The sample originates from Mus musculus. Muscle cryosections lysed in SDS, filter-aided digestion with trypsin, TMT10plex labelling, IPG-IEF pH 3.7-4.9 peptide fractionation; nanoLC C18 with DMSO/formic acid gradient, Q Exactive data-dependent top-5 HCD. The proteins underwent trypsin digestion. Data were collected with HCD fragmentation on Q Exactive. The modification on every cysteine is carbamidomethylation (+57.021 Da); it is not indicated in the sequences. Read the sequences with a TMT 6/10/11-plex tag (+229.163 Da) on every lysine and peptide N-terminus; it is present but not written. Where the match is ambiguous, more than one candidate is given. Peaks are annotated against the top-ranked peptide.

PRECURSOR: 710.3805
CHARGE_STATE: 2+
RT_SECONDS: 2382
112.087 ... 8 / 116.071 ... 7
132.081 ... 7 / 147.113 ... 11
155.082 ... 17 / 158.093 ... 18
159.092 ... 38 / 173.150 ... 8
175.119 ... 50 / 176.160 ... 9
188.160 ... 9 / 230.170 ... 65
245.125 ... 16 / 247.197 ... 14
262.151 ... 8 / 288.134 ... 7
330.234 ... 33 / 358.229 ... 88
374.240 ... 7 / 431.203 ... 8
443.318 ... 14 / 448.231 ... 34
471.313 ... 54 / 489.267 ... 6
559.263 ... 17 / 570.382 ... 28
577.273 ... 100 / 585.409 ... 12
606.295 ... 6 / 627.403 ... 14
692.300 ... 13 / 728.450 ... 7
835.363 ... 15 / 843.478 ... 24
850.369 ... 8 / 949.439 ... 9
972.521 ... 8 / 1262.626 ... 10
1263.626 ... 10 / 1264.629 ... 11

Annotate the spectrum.
112.09 imm(R-NH3), 158.09 y1-NH3, 159.09 imm(W), 175.12 y1, 230.17 tag ion, 245.13 y2-NH3, 262.15 y2, 330.23 a1, 358.23 b1, 431.20 y3-NH3, 443.32 a2, 448.23 y3, 471.31 b2, 559.26 y4-H2O, 570.38 b3, 577.27 y4, 627.40 b4, 692.30 y5, 728.45 b5, 843.48 b6, 850.37 y7, 949.44 y8, 972.52 b7

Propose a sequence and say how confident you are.
1. QLVGTN[+0.9840]EWSR: strong, 90%

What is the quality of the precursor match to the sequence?
Against the calculated m/z of 710.3751, the error is +7.6 ppm.

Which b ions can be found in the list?
b1, b2, b3, b4, b5, b6 and b7.